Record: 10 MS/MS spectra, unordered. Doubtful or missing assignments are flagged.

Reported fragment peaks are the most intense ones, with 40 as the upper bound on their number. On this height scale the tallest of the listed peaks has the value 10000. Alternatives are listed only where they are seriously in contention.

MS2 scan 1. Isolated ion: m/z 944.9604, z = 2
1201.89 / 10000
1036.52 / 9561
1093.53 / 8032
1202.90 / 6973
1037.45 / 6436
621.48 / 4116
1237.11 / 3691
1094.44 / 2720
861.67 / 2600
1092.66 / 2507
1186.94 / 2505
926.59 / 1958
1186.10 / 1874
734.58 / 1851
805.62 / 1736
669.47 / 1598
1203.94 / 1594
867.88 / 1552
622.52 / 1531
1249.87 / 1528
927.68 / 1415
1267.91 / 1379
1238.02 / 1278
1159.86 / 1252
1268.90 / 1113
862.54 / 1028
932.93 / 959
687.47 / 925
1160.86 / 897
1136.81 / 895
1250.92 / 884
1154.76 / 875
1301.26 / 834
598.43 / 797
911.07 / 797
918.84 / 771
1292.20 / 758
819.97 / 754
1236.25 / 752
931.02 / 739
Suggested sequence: SYFASMPWLALPFSDR at M+1
ID confidence: 85%
Monoisotopic mass: 1886.9025 Da
Measured neutral mass: 1887.906 Da (M+1 peak)
Peak identities:
1201.89 / 10000 <y10>
1036.52 / 9561 <unassigned>
1093.53 / 8032 <unassigned>
1202.90 / 6973 <y10 13C>
1037.45 / 6436 <unassigned>
621.48 / 4116 <y5>
1237.11 / 3691 <unassigned>
1094.44 / 2720 <unassigned>
861.67 / 2600 <unassigned>
1092.66 / 2507 <unassigned>
1186.94 / 2505 <unassigned>
926.59 / 1958 <unassigned>
1186.10 / 1874 <unassigned>
734.58 / 1851 <y6>
805.62 / 1736 <y7>
669.47 / 1598 <b6-H2O>
1203.94 / 1594 <unassigned>
867.88 / 1552 <unassigned>
622.52 / 1531 <y5 13C>
1249.87 / 1528 <b11-H2O>
927.68 / 1415 <unassigned>
1267.91 / 1379 <b11>
1238.02 / 1278 <unassigned>
1159.86 / 1252 <unassigned>
1268.90 / 1113 <b11 13C>
862.54 / 1028 <unassigned>
932.93 / 959 <unassigned>
687.47 / 925 <b6>
1160.86 / 897 <unassigned>
1136.81 / 895 <unassigned>
1250.92 / 884 <b11-H2O 13C>
1154.76 / 875 <b10>
1301.26 / 834 <unassigned>
598.43 / 797 <unassigned>
911.07 / 797 <unassigned>
918.84 / 771 <y8>
1292.20 / 758 <unassigned>
819.97 / 754 <unassigned>
1236.25 / 752 <unassigned>
931.02 / 739 <unassigned>

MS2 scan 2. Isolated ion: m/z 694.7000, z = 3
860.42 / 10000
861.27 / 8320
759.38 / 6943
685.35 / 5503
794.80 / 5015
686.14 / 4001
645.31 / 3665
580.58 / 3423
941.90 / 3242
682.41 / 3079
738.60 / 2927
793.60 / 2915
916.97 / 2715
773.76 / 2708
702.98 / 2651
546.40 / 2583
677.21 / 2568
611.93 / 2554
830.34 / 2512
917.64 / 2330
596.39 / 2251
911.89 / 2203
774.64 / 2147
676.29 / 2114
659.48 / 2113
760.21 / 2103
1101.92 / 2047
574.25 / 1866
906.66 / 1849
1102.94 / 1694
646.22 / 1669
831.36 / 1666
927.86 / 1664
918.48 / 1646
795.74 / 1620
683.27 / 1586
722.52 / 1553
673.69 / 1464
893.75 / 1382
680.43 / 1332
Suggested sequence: EEYAAIDPALPHWLSVLR at M+2
ID confidence: 65%
Measured neutral mass: 2081.078 Da (M+2 peak)
Peak identities:
860.42 / 10000 <unassigned>
861.27 / 8320 <unassigned>
759.38 / 6943 <y13²⁺>
685.35 / 5503 <unassigned>
794.80 / 5015 <y14²⁺>
686.14 / 4001 <unassigned>
645.31 / 3665 <y11²⁺ or b12-H2O²⁺>
580.58 / 3423 <unassigned>
941.90 / 3242 <unassigned>
682.41 / 3079 <unassigned>
738.60 / 2927 <b13-H2O²⁺>
793.60 / 2915 <unassigned>
916.97 / 2715 <unassigned>
773.76 / 2708 <unassigned>
702.98 / 2651 <unassigned>
546.40 / 2583 <unassigned>
677.21 / 2568 <b6>
611.93 / 2554 <unassigned>
830.34 / 2512 <y15²⁺>
917.64 / 2330 <unassigned>
596.39 / 2251 <y10²⁺>
911.89 / 2203 <y16²⁺>
774.64 / 2147 <unassigned>
676.29 / 2114 <unassigned>
659.48 / 2113 <unassigned>
760.21 / 2103 <unassigned>
1101.92 / 2047 <unassigned>
574.25 / 1866 <unassigned>
906.66 / 1849 <unassigned>
1102.94 / 1694 <unassigned>
646.22 / 1669 <unassigned>
831.36 / 1666 <unassigned>
927.86 / 1664 <unassigned>
918.48 / 1646 <unassigned>
795.74 / 1620 <unassigned>
683.27 / 1586 <unassigned>
722.52 / 1553 <unassigned>
673.69 / 1464 <unassigned>
893.75 / 1382 <unassigned>
680.43 / 1332 <unassigned>

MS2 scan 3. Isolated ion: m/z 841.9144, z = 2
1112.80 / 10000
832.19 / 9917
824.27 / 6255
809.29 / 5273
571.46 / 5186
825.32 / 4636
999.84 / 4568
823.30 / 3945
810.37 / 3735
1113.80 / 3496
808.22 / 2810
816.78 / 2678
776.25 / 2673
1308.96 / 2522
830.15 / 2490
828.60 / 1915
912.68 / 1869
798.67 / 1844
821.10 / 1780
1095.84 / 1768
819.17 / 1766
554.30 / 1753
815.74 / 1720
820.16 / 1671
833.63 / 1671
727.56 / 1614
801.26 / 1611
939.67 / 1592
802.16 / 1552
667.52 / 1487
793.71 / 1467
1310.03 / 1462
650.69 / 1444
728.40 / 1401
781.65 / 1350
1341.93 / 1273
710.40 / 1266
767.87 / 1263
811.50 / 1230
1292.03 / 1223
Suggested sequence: GNAVDNLSNARPVQNN
ID confidence: 99%
Monoisotopic mass: 1681.8132 Da
Measured neutral mass: 1681.814 Da
Peak identities:
1112.80 / 10000 <y10>
832.19 / 9917 <unassigned>
824.27 / 6255 <unassigned>
809.29 / 5273 <unassigned>
571.46 / 5186 <y5 or b6>
825.32 / 4636 <unassigned>
999.84 / 4568 <y9>
823.30 / 3945 <unassigned>
810.37 / 3735 <unassigned>
1113.80 / 3496 <y10 13C>
808.22 / 2810 <unassigned>
816.78 / 2678 <unassigned>
776.25 / 2673 <b15²⁺>
1308.96 / 2522 <b13>
830.15 / 2490 <unassigned>
828.60 / 1915 <unassigned>
912.68 / 1869 <y8>
798.67 / 1844 <y7>
821.10 / 1780 <unassigned>
1095.84 / 1768 <unassigned>
819.17 / 1766 <unassigned>
554.30 / 1753 <unassigned>
815.74 / 1720 <unassigned>
820.16 / 1671 <unassigned>
833.63 / 1671 <unassigned>
727.56 / 1614 <y6>
801.26 / 1611 <unassigned>
939.67 / 1592 <b10-NH3>
802.16 / 1552 <unassigned>
667.52 / 1487 <b7-NH3>
793.71 / 1467 <unassigned>
1310.03 / 1462 <b13 13C>
650.69 / 1444 <unassigned>
728.40 / 1401 <unassigned>
781.65 / 1350 <y7-NH3>
1341.93 / 1273 <y12>
710.40 / 1266 <unassigned>
767.87 / 1263 <unassigned>
811.50 / 1230 <unassigned>
1292.03 / 1223 <unassigned>

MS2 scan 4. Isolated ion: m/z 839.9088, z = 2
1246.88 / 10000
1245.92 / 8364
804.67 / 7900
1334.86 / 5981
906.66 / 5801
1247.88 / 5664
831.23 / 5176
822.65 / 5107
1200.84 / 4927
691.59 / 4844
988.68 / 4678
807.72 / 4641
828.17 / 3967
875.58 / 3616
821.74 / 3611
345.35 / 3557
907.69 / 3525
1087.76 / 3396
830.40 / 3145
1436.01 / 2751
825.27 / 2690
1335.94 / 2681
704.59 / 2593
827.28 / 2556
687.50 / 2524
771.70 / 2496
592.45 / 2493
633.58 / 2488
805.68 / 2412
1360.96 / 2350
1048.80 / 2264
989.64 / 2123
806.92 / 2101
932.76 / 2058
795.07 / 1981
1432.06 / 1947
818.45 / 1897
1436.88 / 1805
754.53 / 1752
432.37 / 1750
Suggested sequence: none found
Measured neutral mass: 1677.803 Da

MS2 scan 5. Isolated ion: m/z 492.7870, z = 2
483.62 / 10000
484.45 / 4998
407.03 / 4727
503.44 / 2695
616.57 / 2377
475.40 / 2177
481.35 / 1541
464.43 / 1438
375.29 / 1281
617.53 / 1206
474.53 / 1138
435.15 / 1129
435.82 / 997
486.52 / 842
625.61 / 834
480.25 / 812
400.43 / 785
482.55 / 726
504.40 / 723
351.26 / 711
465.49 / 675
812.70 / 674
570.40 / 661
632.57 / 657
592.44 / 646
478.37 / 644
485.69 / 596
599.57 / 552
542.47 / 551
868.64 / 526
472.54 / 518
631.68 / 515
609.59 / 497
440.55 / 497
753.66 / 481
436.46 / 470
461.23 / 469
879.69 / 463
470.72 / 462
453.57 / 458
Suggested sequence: NGPVLQSIR at M+1
ID confidence: 99%
Monoisotopic mass: 982.5560 Da
Measured neutral mass: 983.559 Da (M+1 peak)
Peak identities:
483.62 / 10000 <precursor-H2O²⁺>
484.45 / 4998 <unassigned>
407.03 / 4727 <y7²⁺>
503.44 / 2695 <y4>
616.57 / 2377 <y5>
475.40 / 2177 <unassigned>
481.35 / 1541 <b5>
464.43 / 1438 <b5-NH3>
375.29 / 1281 <y3>
617.53 / 1206 <y5 13C>
474.53 / 1138 <unassigned>
435.15 / 1129 <unassigned>
435.82 / 997 <unassigned>
486.52 / 842 <y4-NH3>
625.61 / 834 <unassigned>
480.25 / 812 <unassigned>
400.43 / 785 <unassigned>
482.55 / 726 <unassigned>
504.40 / 723 <y4 13C>
351.26 / 711 <b4-NH3>
465.49 / 675 <unassigned>
812.70 / 674 <y7>
570.40 / 661 <unassigned>
632.57 / 657 <unassigned>
592.44 / 646 <b6-NH3>
478.37 / 644 <unassigned>
485.69 / 596 <unassigned>
599.57 / 552 <y5-NH3>
542.47 / 551 <unassigned>
868.64 / 526 <unassigned>
472.54 / 518 <unassigned>
631.68 / 515 <unassigned>
609.59 / 497 <b6>
440.55 / 497 <unassigned>
753.66 / 481 <unassigned>
436.46 / 470 <unassigned>
461.23 / 469 <unassigned>
879.69 / 463 <unassigned>
470.72 / 462 <unassigned>
453.57 / 458 <unassigned>

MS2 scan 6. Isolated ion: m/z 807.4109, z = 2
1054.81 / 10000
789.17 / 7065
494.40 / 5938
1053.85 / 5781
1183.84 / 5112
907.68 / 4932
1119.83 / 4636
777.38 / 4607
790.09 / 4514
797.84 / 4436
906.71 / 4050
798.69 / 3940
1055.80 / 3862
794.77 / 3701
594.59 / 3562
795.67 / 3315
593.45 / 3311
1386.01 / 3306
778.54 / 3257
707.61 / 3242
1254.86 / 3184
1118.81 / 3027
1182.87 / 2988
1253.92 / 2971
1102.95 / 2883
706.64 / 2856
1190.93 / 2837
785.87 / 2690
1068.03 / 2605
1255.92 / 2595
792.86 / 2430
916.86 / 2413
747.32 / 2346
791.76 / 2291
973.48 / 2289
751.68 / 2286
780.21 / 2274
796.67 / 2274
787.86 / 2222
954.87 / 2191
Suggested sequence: LNMAEFEALVAEFK at M+2
ID confidence: 80%
Not ruled out: LN[+0.9840]MAEFEALVAEFK at M+1 - 15%
Species: Selaginella moellendorffii
Measured neutral mass: 1612.807 Da (M+2 peak)
Peak identities, taking the likeliest candidate:
1054.81 / 10000 <unassigned>
789.17 / 7065 <unassigned>
494.40 / 5938 <y4>
1053.85 / 5781 <y9>
1183.84 / 5112 <unassigned>
907.68 / 4932 <unassigned>
1119.83 / 4636 <unassigned>
777.38 / 4607 <unassigned>
790.09 / 4514 <unassigned>
797.84 / 4436 <precursor-H2O²⁺>
906.71 / 4050 <y8>
798.69 / 3940 <unassigned>
1055.80 / 3862 <unassigned>
794.77 / 3701 <unassigned>
594.59 / 3562 <unassigned>
795.67 / 3315 <unassigned>
593.45 / 3311 <y5>
1386.01 / 3306 <unassigned>
778.54 / 3257 <unassigned>
707.61 / 3242 <unassigned>
1254.86 / 3184 <unassigned>
1118.81 / 3027 <b10>
1182.87 / 2988 <y10>
1253.92 / 2971 <y11>
1102.95 / 2883 <unassigned>
706.64 / 2856 <y6 or b6>
1190.93 / 2837 <unassigned>
785.87 / 2690 <unassigned>
1068.03 / 2605 <unassigned>
1255.92 / 2595 <unassigned>
792.86 / 2430 <unassigned>
916.86 / 2413 <unassigned>
747.32 / 2346 <unassigned>
791.76 / 2291 <unassigned>
973.48 / 2289 <unassigned>
751.68 / 2286 <unassigned>
780.21 / 2274 <unassigned>
796.67 / 2274 <unassigned>
787.86 / 2222 <unassigned>
954.87 / 2191 <unassigned>

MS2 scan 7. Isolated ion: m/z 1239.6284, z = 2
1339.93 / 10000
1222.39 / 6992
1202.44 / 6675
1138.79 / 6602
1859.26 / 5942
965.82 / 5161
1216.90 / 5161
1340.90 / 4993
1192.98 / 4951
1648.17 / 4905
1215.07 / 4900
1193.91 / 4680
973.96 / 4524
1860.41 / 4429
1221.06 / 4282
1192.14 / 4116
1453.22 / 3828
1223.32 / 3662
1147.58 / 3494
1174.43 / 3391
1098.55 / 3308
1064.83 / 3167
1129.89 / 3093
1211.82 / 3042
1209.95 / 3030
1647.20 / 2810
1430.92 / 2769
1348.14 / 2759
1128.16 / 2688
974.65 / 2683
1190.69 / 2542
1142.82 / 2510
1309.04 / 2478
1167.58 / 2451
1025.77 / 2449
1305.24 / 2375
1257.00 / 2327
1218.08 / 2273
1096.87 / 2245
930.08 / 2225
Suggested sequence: AITVFSPDGHLFQVEYAQEAVR at M+1
ID confidence: 90%
Monoisotopic mass: 2476.2387 Da
Species: Selaginella moellendorffii
Measured neutral mass: 2477.242 Da (M+1 peak)
Peak identities:
1339.93 / 10000 <y11>
1222.39 / 6992 <unassigned>
1202.44 / 6675 <unassigned>
1138.79 / 6602 <b11>
1859.26 / 5942 <y16>
965.82 / 5161 <y8>
1216.90 / 5161 <unassigned>
1340.90 / 4993 <y11 13C>
1192.98 / 4951 <y10>
1648.17 / 4905 <unassigned>
1215.07 / 4900 <unassigned>
1193.91 / 4680 <y10 13C>
973.96 / 4524 <y17²⁺>
1860.41 / 4429 <y16 13C>
1221.06 / 4282 <unassigned>
1192.14 / 4116 <unassigned>
1453.22 / 3828 <y12>
1223.32 / 3662 <unassigned>
1147.58 / 3494 <unassigned>
1174.43 / 3391 <unassigned>
1098.55 / 3308 <unassigned>
1064.83 / 3167 <y9>
1129.89 / 3093 <unassigned>
1211.82 / 3042 <unassigned>
1209.95 / 3030 <unassigned>
1647.20 / 2810 <y14>
1430.92 / 2769 <unassigned>
1348.14 / 2759 <unassigned>
1128.16 / 2688 <unassigned>
974.65 / 2683 <unassigned>
1190.69 / 2542 <unassigned>
1142.82 / 2510 <unassigned>
1309.04 / 2478 <unassigned>
1167.58 / 2451 <unassigned>
1025.77 / 2449 <b10>
1305.24 / 2375 <unassigned>
1257.00 / 2327 <unassigned>
1218.08 / 2273 <unassigned>
1096.87 / 2245 <y19²⁺>
930.08 / 2225 <unassigned>

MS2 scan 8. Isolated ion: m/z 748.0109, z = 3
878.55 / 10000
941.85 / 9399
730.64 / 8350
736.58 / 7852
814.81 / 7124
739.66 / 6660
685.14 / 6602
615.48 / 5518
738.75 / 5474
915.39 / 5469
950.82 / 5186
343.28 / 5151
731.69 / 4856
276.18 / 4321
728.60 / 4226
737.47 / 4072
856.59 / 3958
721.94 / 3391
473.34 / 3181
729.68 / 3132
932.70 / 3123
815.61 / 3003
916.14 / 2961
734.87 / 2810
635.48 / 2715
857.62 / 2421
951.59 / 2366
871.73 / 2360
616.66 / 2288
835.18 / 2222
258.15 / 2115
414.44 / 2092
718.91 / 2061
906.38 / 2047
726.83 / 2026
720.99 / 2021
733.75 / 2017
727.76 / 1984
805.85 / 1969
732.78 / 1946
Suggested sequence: AMM[+31.9898]ISDAM[+15.9949]ETGTVQINSAPAR
ID confidence: 10%
Not ruled out: AM[+31.9898]M[+15.9949]ISDAMETGTVQINSAPAR - 10%; AM[+31.9898]MISDAM[+15.9949]ETGTVQINSAPAR - 10%
Measured neutral mass: 2241.011 Da
Peak identities, taking the likeliest candidate:
878.55 / 10000 <unassigned>
941.85 / 9399 <unassigned>
730.64 / 8350 <unassigned>
736.58 / 7852 <unassigned>
814.81 / 7124 <b15²⁺>
739.66 / 6660 <unassigned>
685.14 / 6602 <b13-H2O²⁺>
615.48 / 5518 <y6>
738.75 / 5474 <unassigned>
915.39 / 5469 <b17²⁺>
950.82 / 5186 <b18²⁺>
343.28 / 5151 <y3>
731.69 / 4856 <unassigned>
276.18 / 4321 <unassigned>
728.60 / 4226 <y7>
737.47 / 4072 <unassigned>
856.59 / 3958 <y8>
721.94 / 3391 <unassigned>
473.34 / 3181 <unassigned>
729.68 / 3132 <unassigned>
932.70 / 3123 <unassigned>
815.61 / 3003 <unassigned>
916.14 / 2961 <unassigned>
734.87 / 2810 <unassigned>
635.48 / 2715 <b12-H2O²⁺>
857.62 / 2421 <y8 13C>
951.59 / 2366 <unassigned>
871.73 / 2360 <b16²⁺>
616.66 / 2288 <y6 13C>
835.18 / 2222 <unassigned>
258.15 / 2115 <unassigned>
414.44 / 2092 <y4>
718.91 / 2061 <unassigned>
906.38 / 2047 <unassigned>
726.83 / 2026 <unassigned>
720.99 / 2021 <unassigned>
733.75 / 2017 <unassigned>
727.76 / 1984 <unassigned>
805.85 / 1969 <unassigned>
732.78 / 1946 <unassigned>

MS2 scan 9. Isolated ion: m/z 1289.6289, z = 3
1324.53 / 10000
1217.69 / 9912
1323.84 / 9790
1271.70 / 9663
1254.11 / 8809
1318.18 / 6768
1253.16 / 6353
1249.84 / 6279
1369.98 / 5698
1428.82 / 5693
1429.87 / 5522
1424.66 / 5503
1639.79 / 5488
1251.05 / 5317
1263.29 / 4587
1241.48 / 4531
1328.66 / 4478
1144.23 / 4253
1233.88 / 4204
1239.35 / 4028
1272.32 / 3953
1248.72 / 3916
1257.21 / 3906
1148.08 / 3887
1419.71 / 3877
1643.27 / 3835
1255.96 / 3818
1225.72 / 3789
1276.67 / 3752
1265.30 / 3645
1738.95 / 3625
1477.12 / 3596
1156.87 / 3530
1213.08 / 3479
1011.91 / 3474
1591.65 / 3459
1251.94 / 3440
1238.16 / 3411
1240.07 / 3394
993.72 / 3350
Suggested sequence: unidentified
Measured neutral mass: 3865.865 Da

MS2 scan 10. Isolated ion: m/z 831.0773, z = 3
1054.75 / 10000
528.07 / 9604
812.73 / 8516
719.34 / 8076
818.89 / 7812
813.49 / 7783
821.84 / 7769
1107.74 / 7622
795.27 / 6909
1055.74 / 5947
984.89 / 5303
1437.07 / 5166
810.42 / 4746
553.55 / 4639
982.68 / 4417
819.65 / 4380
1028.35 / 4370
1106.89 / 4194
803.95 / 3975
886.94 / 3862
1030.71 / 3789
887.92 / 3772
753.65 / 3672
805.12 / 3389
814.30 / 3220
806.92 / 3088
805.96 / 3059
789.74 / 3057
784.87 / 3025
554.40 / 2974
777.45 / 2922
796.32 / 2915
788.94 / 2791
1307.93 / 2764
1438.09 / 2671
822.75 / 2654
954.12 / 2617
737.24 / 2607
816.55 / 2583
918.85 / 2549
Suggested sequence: VTGIHVAGLSSAVDEPSSM[+15.9949]ISSSSR at M+1
ID confidence: 35%
Measured neutral mass: 2490.210 Da (M+1 peak)
Peak identities:
1054.75 / 10000 <unassigned>
528.07 / 9604 <unassigned>
812.73 / 8516 <unassigned>
719.34 / 8076 <b15²⁺>
818.89 / 7812 <unassigned>
813.49 / 7783 <unassigned>
821.84 / 7769 <y16²⁺>
1107.74 / 7622 <unassigned>
795.27 / 6909 <unassigned>
1055.74 / 5947 <unassigned>
984.89 / 5303 <b20²⁺>
1437.07 / 5166 <unassigned>
810.42 / 4746 <unassigned>
553.55 / 4639 <unassigned>
982.68 / 4417 <unassigned>
819.65 / 4380 <unassigned>
1028.35 / 4370 <b21²⁺>
1106.89 / 4194 <unassigned>
803.95 / 3975 <unassigned>
886.94 / 3862 <unassigned>
1030.71 / 3789 <unassigned>
887.92 / 3772 <unassigned>
753.65 / 3672 <unassigned>
805.12 / 3389 <unassigned>
814.30 / 3220 <unassigned>
806.92 / 3088 <unassigned>
805.96 / 3059 <unassigned>
789.74 / 3057 <unassigned>
784.87 / 3025 <unassigned>
554.40 / 2974 <unassigned>
777.45 / 2922 <unassigned>
796.32 / 2915 <unassigned>
788.94 / 2791 <unassigned>
1307.93 / 2764 <b14>
1438.09 / 2671 <unassigned>
822.75 / 2654 <unassigned>
954.12 / 2617 <unassigned>
737.24 / 2607 <unassigned>
816.55 / 2583 <unassigned>
918.85 / 2549 <b19-H2O²⁺>

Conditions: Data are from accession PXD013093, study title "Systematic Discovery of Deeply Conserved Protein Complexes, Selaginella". Species: Selaginella moellendorffii. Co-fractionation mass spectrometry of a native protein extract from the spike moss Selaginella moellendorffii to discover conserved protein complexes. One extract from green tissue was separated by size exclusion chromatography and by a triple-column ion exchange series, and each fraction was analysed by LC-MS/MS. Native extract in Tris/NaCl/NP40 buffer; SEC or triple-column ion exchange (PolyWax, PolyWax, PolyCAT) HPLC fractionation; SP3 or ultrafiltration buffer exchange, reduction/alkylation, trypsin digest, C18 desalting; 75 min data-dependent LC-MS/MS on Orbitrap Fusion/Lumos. Enzyme: trypsin. Which instrument? Orbitrap Fusion Lumos. Expect fragment mass errors of up to 0.5 m/z.